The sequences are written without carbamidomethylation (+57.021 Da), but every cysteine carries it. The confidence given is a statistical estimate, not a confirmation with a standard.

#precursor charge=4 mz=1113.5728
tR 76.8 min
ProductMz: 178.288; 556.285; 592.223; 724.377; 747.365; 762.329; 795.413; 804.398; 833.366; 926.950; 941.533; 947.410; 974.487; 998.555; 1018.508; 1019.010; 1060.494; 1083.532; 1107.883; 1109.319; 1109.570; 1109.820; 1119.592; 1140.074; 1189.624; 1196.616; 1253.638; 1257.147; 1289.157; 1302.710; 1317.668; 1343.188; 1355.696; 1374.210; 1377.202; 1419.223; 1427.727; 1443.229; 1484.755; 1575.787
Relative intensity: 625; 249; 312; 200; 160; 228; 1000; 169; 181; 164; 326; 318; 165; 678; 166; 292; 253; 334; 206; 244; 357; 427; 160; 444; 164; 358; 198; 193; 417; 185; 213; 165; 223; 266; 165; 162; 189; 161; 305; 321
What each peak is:
941.53: y8
998.56: y9 +G
1355.70: y12 +GWN
1484.76: y13 +E
1257.15: y22²⁺
1343.19: y24²⁺ +TA
1443.23: y26²⁺ +EA
1189.62: b11
1302.71: b12 +L
1377.20: b25²⁺
1427.73: b26²⁺ +T
1018.51: b19-H2O²⁺
1419.22: b26-NH3²⁺
1109.32: precursor-NH3⁴⁺
1019.01: b19-H2O²⁺ 13C
1109.57: precursor-NH3⁴⁺ 13C
1109.82: precursor-NH3⁴⁺ 13C2
Potential peptides:
1. FRELASEVGSLLTYEATADLETEKVTIEGWNGPVEIDQIK (fairly high)
Modifications: none
Elemental formula: C198H312N48O68
Bonds covered: 11 of 39
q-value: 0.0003
Protein match: Uracil phosphoribosyltransferase (upp, P0A8F2)
Position in protein: 28-67
Neutral mass: 4450.262 Da
Order not fixed by the main ion series: F1-L11, T13-Y14, E15-A16, T17-A18, D19-V25, G29-N31, P33-K40

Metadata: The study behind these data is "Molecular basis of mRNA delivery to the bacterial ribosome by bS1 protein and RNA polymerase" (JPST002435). The sample comes from Escherichia coli. Proteins were subjected to digestion with trypsin. The instrument was Orbitrap Fusion Lumos, and the fragmentation method was HCD.